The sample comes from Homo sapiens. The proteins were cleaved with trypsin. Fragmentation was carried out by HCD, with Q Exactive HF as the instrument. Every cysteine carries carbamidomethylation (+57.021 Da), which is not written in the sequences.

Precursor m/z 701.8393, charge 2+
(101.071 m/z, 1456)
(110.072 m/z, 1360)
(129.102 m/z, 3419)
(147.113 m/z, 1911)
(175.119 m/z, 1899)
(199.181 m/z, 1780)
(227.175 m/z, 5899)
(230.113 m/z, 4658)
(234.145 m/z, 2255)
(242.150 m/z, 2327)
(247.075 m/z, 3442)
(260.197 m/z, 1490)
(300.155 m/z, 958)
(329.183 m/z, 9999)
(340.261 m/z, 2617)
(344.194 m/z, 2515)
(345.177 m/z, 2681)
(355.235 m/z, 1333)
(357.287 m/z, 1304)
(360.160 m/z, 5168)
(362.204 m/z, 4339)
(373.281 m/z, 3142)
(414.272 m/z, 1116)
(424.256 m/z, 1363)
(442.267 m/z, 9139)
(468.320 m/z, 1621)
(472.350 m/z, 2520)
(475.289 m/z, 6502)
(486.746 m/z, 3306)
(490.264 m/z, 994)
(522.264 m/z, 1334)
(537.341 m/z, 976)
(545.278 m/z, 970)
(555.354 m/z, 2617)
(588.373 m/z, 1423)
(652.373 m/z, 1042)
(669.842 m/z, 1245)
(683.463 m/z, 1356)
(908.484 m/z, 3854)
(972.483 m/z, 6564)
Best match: MDLAPSKDM(+15.99)GPPK - probable
Modified residues: oxidation on M9
Molecular formula: C59H99N15O20S2
Precursor error: +0.6 ppm
Share of listed intensity explained: 28%
Bonds covered: 5 of 12
Source protein: Microtubule-associated protein 4 (MAP4, P27816)
Fragment assignments:
972.483,y9
360.160,b3
908.484,y9-CH4SO
247.075,b2
129.102,y1-H2O
486.746,y9^2
147.113,y1
522.264,y10^2
669.842,prec-CH4SO^2
490.264,y10-CH4SO^2
545.278,y5